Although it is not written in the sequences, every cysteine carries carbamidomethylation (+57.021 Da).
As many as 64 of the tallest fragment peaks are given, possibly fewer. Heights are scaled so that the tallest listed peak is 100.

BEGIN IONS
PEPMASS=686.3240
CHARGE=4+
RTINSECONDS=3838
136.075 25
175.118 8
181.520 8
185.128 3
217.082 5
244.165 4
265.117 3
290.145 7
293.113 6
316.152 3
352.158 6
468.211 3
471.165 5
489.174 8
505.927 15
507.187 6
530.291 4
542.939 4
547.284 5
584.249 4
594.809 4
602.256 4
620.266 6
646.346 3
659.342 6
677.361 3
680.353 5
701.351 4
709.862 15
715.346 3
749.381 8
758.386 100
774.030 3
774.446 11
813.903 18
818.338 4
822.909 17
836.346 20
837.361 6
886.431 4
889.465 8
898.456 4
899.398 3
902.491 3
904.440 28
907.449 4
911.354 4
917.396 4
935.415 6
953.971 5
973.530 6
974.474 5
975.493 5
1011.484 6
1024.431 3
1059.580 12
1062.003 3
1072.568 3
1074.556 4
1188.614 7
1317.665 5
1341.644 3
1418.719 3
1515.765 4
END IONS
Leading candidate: CGSTTITDVYEPTEEGLDKVKEDR
Est. probability: 0.99
Next best: none in contention
Modified residues: only the fixed ones; Theoretical neutral mass: 2741.2702 Da; Mass error: -1.2 ppm; Bonds covered: 17 of 23; Protein match: Alba 1 (TGME49_221380, S8GTT2); Protein positions: 78-101; Protein's organism: Toxoplasma gondii; Observed mass: 2741.267 Da; Order not shown by the fragments: C1-T5, G16-L17, K21-E22
Assignments: 136.075 (imm. Y), 175.118 (y1), 217.082 (int. TD), 265.117 (int. YE-CO), 290.145 (y2), 293.113 (int. YE), 316.152 (int. TDV), 489.174 (b5-H2O), 505.927 (y13+++), 507.187 (b5), 530.291 (y9++), 547.284 (y4), 594.809 (y10++), 602.256 (b6-H2O), 620.266 (b6), 646.346 (y5), 659.342 (y11++), 701.351 (y12-NH3++), 709.862 (y12++), 749.381 (y13-H2O++), 758.386 (y13++), 774.446 (y6), 813.903 (y14-H2O++), 818.338 (b8-H2O), 822.909 (y14++), 836.346 (b8), 889.465 (y7), 904.440 (y15++), 917.396 (b9-H2O), 935.415 (b9), 953.971 (y16++), 1011.484 (y17++), 1059.580 (y9), 1062.003 (y18++), 1188.614 (y10), 1317.665 (y11), 1418.719 (y12), 1515.765 (y13)

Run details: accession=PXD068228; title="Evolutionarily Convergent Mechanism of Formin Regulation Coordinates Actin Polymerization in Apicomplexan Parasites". Species sampled: Toxoplasma gondii ME49. The sample: strain: ME49; extract: in-gel tryptic digest. The peptides result from digestion with trypsin. The experiment used Orbitrap Eclipse as its mass spectrometer.